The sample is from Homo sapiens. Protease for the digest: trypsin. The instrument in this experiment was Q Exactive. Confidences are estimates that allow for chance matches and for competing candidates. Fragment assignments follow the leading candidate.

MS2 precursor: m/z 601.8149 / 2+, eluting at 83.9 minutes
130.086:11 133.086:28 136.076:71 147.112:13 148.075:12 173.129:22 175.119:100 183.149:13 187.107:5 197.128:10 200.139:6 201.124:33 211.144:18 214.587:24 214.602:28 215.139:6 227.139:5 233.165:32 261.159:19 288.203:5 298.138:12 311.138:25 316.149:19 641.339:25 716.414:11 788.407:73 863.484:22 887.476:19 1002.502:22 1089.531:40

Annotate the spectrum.
- y1 +R, 175.119
- y5, 641.339
- y6 +F, 788.407
- y7 +V, 887.476
- y8 +N(deam), 1002.502
- y9 +S, 1089.531
- b2 +IS, 201.124
- b3 +N(deam), 316.149
- b3-H2O, 298.138
- a2, 173.129

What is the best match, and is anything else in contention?
ISN(deam)VFTFAFR 0.99

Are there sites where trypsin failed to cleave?
Zero.

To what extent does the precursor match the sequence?
The theoretical value, m/z 601.8139, yields a relative error of +1.7 ppm.

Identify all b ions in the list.
b2 and b3.